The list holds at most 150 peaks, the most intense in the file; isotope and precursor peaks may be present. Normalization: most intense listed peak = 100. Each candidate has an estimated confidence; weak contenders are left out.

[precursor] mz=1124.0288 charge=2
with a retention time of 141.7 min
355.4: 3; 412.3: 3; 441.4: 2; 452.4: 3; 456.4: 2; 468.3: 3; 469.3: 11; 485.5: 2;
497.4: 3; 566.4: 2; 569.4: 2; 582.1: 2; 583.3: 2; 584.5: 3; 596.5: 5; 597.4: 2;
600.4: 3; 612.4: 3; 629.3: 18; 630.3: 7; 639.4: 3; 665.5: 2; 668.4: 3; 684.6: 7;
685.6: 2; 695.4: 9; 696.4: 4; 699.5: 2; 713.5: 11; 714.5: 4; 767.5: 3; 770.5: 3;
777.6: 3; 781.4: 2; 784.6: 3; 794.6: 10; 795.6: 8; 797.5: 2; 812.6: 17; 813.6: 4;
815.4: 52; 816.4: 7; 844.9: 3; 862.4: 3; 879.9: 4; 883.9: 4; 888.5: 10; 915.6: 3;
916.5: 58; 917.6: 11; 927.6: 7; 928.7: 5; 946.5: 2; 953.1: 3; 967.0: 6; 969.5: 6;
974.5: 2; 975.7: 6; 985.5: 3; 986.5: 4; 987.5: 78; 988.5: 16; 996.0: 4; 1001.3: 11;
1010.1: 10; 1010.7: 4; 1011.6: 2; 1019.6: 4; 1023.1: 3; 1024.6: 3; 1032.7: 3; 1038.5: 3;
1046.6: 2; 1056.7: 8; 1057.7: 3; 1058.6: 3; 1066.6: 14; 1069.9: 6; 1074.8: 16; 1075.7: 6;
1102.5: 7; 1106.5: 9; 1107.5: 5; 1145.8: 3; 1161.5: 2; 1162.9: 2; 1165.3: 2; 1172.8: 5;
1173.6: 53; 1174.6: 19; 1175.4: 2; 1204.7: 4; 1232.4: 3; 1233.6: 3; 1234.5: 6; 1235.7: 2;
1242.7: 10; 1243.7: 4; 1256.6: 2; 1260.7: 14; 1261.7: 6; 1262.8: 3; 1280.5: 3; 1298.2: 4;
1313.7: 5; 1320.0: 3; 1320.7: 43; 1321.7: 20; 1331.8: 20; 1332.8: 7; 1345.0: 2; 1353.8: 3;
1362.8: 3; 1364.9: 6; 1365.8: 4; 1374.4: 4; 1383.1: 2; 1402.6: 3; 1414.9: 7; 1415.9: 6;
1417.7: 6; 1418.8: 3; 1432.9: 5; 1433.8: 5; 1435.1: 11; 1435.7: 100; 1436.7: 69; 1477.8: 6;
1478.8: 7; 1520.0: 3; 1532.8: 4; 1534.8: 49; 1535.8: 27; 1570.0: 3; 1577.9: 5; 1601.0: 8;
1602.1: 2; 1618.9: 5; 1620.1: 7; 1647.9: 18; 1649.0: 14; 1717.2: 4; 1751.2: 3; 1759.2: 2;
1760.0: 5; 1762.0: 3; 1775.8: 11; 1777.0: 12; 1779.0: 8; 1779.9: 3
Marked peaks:
y3 +PC[Carbamidomethyl]K[Label:13C(6)15N(2)] 412.3
y4 +G 469.3
y5 +C[Carbamidomethyl] 629.3
y6 +W 815.4
y7 +T 916.5
y8 +A 987.5
y9 +W 1173.6
y10 +F 1320.7
y11 +D 1435.7
y12 +V 1534.8
y13 +L 1647.9
y14 +Q 1775.8
y14^2+ 888.5
y17^2+ +SGV 1010.1
b6 600.4
b7 +L 713.5
b8 +V 812.6
b9 +D 927.6
b11 +FW 1260.7
b12 +A 1331.8
b13 +T 1432.9
b14 +W 1618.9
b15 +C[Carbamidomethyl] 1779.0
y6-18 797.5
y8-18 969.5
y11-18 1417.7
b4-18 355.4
b7-18 695.4
b8-18 794.6
b10-18 1056.7
b11-18 1242.7
b12-18 1313.7
b13-18 1414.9
b14-18 1601.0
b15-17 1762.0
a8 784.6
y18^2+ or b10 1074.8
y5 13C 630.3
b7 13C 714.5
b8 13C 813.6
y6 13C 816.4
y7 13C 917.6
b9 13C 928.7
y8 13C 988.5
y9 13C 1174.6
b11 13C 1261.7
y10 13C 1321.7
b12 13C 1332.8
b13-18 13C 1415.9
b13 13C 1433.8
y11 13C 1436.7
y12 13C 1535.8
b14-18 13C 1602.1
y13 13C 1649.0
y14 13C 1777.0
b15 13C 1779.9
Best candidate: VESGVQLVDFWATWC[Carbamidomethyl]GPC[Carbamidomethyl]K[Label:13C(6)15N(2)]
How sure: 0.99
Mass error: +2.2 ppm | Protein: Thioredoxin (trxA, P0A0K6) | Location: 15-33 | Organism: Staphylococcus aureus

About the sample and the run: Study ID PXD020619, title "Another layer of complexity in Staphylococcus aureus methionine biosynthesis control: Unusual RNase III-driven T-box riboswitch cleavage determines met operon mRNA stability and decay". Sample from Staphylococcus aureus subsp. aureus str. Newman. The proteins were cleaved with trypsin. MS/MS fragmentation: CID. Fragment tolerance: 0.5 m/z.